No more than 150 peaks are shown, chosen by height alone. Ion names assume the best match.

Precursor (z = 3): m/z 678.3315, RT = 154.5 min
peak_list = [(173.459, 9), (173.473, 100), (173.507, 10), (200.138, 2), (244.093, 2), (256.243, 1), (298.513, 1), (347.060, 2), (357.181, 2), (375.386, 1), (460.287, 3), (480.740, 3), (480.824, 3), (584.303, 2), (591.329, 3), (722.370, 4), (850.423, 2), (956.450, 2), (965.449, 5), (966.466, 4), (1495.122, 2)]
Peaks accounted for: 460.287: y4, 591.329: y5 +M, 722.370: y6 +M, 850.423: y7 +Q, 965.449: y8 +D, 584.303: b5, 200.138: a2
Peptide: NLQDLQNEIDQMMTALR
Assignment confidence: 0.90
Modifications: none
Formula: C83H141N25O30S2
Explained intensity: 13%
Bonds covered: 6 of 16
Residues whose order the peaks leave open: N1-L5, Q6-I9, T14-R17

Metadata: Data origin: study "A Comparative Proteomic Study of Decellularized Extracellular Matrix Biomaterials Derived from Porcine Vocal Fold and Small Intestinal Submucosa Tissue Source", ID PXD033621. Sample species: Sus scrofa. Recorded for this sample: material: vocal fold; treatment: native (not decellularized). The digest was prepared with trypsin. Instrument: Orbitrap Fusion.